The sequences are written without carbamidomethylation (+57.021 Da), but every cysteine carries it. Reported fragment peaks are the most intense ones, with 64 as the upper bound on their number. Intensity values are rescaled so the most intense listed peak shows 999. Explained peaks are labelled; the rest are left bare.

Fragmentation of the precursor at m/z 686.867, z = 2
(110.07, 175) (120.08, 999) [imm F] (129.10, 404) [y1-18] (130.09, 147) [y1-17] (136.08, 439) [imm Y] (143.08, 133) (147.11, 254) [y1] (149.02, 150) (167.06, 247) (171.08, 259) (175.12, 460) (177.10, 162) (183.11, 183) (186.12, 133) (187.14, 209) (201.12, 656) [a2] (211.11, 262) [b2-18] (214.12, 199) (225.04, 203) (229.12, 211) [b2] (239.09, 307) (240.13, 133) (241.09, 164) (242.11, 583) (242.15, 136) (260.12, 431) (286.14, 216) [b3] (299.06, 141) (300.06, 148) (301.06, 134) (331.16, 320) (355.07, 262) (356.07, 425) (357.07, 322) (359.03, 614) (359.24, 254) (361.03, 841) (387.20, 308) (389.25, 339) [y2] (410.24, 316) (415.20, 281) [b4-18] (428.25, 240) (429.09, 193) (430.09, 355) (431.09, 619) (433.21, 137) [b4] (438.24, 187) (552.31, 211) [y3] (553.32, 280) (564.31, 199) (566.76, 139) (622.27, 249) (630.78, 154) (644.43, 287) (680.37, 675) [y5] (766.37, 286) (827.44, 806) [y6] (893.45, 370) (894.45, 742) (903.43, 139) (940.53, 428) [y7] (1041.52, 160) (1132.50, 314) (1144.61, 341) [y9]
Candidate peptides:
* EVGFLFGAYK[GG]K (99%)
PTMs: a diglycine remnant of ubiquitin on K10; Monoisotopic mass: 1371.7187 Da; Explained intensity: 34%; Cleavages seen: 8 of 10; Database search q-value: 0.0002; Protein match: Glutamate dehydrogenase (gdhA, C6EVR5); Location: 159-169
Likely co-fragmented peptide: STAAFPTAWYQK (2+), giving 260.12 b3, 331.16 b4, 438.24 y3, 893.45 y7

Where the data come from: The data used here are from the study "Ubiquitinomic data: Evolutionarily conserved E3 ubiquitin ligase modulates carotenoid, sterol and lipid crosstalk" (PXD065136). The analysed material came from Phaffia rhodozyma. Conditions of this sample: strain: CBS 6938; genotype: wild type; material: cells; time: 12 h culture; extract: K-ε-GG ubiquitin remnant peptide enrichment. Proteolysis was carried out with trypsin. Run on Q Exactive HF-X, fragmented with HCD.